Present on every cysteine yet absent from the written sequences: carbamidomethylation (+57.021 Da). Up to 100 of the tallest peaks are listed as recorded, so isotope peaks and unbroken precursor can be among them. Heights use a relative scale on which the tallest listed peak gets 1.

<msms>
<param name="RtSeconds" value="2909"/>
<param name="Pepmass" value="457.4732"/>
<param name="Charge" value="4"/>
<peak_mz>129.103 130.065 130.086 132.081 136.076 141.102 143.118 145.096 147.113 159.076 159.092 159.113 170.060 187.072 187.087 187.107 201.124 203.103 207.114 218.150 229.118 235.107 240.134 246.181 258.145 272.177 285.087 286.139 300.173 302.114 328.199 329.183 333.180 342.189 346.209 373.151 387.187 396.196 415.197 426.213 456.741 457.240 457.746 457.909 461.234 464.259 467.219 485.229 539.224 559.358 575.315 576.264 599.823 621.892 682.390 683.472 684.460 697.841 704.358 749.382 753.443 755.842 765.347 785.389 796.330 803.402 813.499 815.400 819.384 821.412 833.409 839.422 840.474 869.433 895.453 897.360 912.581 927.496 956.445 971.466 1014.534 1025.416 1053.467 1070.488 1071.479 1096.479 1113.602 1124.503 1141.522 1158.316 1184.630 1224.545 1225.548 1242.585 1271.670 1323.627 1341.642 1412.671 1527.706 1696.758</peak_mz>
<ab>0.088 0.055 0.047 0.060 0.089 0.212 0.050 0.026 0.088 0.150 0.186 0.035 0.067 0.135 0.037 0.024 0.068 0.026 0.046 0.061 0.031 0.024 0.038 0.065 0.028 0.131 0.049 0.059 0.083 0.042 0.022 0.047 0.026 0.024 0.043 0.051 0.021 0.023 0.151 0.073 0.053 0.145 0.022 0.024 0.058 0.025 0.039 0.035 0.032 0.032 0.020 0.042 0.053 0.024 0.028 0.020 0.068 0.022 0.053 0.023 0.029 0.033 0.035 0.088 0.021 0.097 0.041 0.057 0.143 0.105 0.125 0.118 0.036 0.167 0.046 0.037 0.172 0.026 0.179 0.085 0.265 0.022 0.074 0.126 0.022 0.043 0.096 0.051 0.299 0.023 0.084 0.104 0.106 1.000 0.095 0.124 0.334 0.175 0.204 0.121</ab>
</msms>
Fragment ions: 147.113 (y1 +K), 218.150 (y2 +A), 346.209 (y3 +Q), 461.234 (y4 +D), 576.264 (y5 +D), 704.358 (y6 +K), 819.384 (y7 +D), 956.445 (y8 +H), 1070.488 (y9 +N), 1141.522 (y10 +A), 1341.642 (y12 +VT), 1412.671 (y13 +A), 1527.706 (y14 +D), 300.173 (b2 +LW), 415.197 (b3 +D), 129.103 (y1-H2O), 130.086 (y1-NH3), 201.124 (y2-NH3), 328.199 (y3-H2O), 329.183 (y3-NH3), 1053.467 (y9-NH3), 1124.503 (y10-NH3), 1225.548 (y11-NH3), 1323.627 (y12-H2O), 697.841 (y13-H2O²⁺), 755.842 (y14-NH3²⁺), 1696.758 (y15-NH3), 272.177 (a2), 159.076 (DA-CO internal), 187.072 (DA internal), 286.139 (DAV internal), 302.114 (WD internal), 373.151 (WDA internal), 387.187 (DAVT internal), 159.092 (imm(W))
What it could be:
  LWDAVTANHDKDDQAK	99%
Precursor mass error: +2.3 ppm | Stretches of unproven order: L1-W2, V5-T6
Further peaks fit a co-eluting peptide: VSAVSSSGHSLLAR, 3+, precursor 457.58. Ions: 187.107 (b2), 258.145 (b3), 559.358 (y5), 840.474 (y8), 927.496 (y9), 1014.534 (y10), 1113.602 (y11), 1271.670 (y13)

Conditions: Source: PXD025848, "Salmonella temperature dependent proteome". The specimen is from Salmonella enterica subsp. enterica serovar Typhimurium str. 14028S. Late-log cells lysed in 9.3 M urea; DTT reduction, iodoacetamide alkylation, LysC/trypsin digestion; nano-LC on PepMap C18 (50 cm, 180 min gradient) with Q Exactive Plus, data-dependent MS/MS, label-free quantification. Conditions of this sample: strain: 14028s (NCTC 12023); genotype: wild type; material: whole cell lysate; treatment: growth temperature 20 °C; medium: LB medium. Digest: trypsin.